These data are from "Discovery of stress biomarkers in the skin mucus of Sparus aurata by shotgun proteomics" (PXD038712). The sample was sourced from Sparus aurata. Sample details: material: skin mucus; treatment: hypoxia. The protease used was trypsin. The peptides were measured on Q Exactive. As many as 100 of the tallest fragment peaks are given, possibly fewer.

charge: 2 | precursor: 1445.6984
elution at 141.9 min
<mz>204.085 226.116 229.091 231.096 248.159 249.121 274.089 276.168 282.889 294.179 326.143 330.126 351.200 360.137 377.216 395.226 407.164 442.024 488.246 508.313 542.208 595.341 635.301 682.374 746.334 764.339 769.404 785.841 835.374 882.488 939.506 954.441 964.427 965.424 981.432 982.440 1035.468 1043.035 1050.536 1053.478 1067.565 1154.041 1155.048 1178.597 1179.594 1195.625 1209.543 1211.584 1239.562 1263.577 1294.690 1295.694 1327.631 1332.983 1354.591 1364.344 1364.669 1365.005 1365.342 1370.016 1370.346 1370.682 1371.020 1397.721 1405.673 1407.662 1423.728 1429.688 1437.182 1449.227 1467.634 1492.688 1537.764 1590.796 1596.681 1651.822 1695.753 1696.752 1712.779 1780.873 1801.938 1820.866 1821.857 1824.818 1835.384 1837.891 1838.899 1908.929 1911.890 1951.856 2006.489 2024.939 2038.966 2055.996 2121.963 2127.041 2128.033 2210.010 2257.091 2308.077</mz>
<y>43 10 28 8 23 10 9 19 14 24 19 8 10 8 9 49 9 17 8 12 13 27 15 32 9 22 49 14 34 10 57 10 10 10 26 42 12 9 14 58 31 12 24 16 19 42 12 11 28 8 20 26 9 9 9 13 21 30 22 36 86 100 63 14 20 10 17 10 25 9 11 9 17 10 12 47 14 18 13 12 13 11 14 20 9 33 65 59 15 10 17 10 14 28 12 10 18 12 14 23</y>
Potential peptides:
1. FKTEEEAFAWNNEVQQGLSSSIFTK, probability 0.99
Modifications: none
Chemical formula: C130H192N32O43
Share of listed intensity explained: 56%
Bond coverage: 21 of 24
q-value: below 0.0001
Neutral mass: 2889.382 Da
Residues the ladder does not order: F1-K2, T24-K25
What each peak is: int NN = 229.091, int TE = 231.096, y(2) = 248.159, int FT = 249.121, b(2) = 276.168, int EEA = 330.126, int TEE = 360.137, b(3) = 377.216, y(3) = 395.226, b(4)-H2O = 488.246, y(4) = 508.313, y(5) = 595.341, b(5) = 635.301, y(6) = 682.374, b(6)-H2O = 746.334, b(6) = 764.339, y(7) = 769.404, b(7) = 835.374, y(8) = 882.488, y(9) = 939.506, b(8)-H2O = 964.427, b(8)-NH3 = 965.424, b(8) = 982.440, b(9)-H2O = 1035.468, y(10)-NH3 = 1050.536, b(9) = 1053.478, y(10) = 1067.565, y(11)-NH3 = 1178.597, y(11)-NH3 13C = 1179.594, y(11) = 1195.625, b(10) = 1239.562, y(12) = 1294.690, y(12) 13C = 1295.694, y(13) = 1423.728, parent-NH3^2 = 1437.182, b(12) = 1467.634, y(14) = 1537.764, b(13) = 1596.681, y(15) = 1651.822, b(14) = 1695.753, b(14) 13C = 1696.752, y(16)-NH3 = 1820.866, y(16)-NH3 13C = 1821.857, y(16) = 1837.891, y(16) 13C = 1838.899, y(17) = 1908.929, b(16) = 1951.856, y(18)-NH3 = 2038.966, y(18) = 2055.996, b(18) = 2121.963, y(19) = 2127.041, y(19) 13C = 2128.033